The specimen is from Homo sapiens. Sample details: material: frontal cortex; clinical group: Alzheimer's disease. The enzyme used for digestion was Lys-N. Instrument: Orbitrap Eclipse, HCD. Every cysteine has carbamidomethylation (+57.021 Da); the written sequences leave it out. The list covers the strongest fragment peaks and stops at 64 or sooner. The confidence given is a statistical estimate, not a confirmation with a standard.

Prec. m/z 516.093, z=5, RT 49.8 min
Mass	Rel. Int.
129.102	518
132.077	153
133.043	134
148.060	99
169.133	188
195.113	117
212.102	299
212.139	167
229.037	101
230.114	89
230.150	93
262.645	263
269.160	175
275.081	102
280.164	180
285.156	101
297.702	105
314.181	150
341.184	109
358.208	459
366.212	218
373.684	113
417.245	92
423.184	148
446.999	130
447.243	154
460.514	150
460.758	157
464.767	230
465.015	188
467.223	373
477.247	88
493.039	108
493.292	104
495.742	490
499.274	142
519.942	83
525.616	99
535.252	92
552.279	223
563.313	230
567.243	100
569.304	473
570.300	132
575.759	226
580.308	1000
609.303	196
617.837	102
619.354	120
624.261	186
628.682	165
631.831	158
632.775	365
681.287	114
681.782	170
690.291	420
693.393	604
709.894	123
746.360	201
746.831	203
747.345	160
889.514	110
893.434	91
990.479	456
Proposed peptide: KEVQQIRDQHPSKIPVIIERY (90%)
Modifications: none; Molecular formula: C115H190N34O33; Monoisotopic mass: 2575.4235 Da; Cleavages seen: 7 of 20; From protein: Microtubule-associated protein 1 light chain 3 alpha (MAP1LC3A, Q9H492)
Interpreted peaks:
a(2): 230.150
y(3): 467.223
y(8)-NH3²⁺: 493.292
b(8)²⁺: 499.274
b(13)³⁺: 525.616
y(4): 580.308
b(16)³⁺: 628.682
b(10)²⁺: 631.831
y(5): 693.393
y(7): 889.514
Probable co-eluting peptide: KTQPNLDNCPFHDQPHL, charge 4, m/z 516.00; its peaks: y(2) 269.160, b(3) 358.208, y(3) 366.212, b(5) 569.304, y(6) 746.360, y(8) 990.479